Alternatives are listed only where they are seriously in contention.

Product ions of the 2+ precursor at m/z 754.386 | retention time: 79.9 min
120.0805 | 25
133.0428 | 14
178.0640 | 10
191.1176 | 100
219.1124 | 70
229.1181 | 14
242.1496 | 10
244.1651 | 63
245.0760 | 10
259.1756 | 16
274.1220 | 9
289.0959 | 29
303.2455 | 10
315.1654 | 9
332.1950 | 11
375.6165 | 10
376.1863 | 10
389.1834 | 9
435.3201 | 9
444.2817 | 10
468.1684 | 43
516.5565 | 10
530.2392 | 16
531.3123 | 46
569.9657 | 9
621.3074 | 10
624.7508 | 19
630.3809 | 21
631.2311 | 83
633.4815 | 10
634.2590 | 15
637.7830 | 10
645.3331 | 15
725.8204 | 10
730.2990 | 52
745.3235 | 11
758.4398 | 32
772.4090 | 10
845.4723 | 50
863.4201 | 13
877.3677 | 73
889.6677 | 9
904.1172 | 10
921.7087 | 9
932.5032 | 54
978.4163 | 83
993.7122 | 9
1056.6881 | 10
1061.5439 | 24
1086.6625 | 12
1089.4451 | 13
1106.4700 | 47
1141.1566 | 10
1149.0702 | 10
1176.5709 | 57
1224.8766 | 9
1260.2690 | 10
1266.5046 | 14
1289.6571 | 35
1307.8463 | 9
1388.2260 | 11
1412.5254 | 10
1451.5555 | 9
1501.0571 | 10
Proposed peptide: AFLDESSGAVSSLPK (confidence 0.99)
Formula: C66H106N16O24
Cleavages seen: 10 of 14
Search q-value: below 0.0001
Protein match: Obg-like ATPase 1 (CHLRE_02g083600v5, A8I882)
Residues: 285-299
Precursor neutral mass: 1506.757 Da
Interpreted peaks: a2+ (191.1176); b2+ (219.1124); y2+ (244.1651); y12+ (1176.5709); y10+ (932.5032); y9+ (845.4723); y5+ (531.3123); y13+ (1289.6571); y8+ (758.4398); Imm-F (120.0805); y11+ (1061.5439); y6+ (630.3809); y13++ (645.3331); internal LD (229.1181); b3+ (332.1950); internal DE (245.0760); y4+ (444.2817); internal FLD (376.1863); internal SGAV (315.1654)

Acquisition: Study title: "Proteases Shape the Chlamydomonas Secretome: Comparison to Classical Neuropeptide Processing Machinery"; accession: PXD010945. The specimen is from Chlamydomonas reinhardtii. Sample conditions: material: soluble secretome of mating gametes; extract: SDS-PAGE gel slice, tryptic digest. Proteolytic enzyme: trypsin. Instrument | Orbitrap Fusion.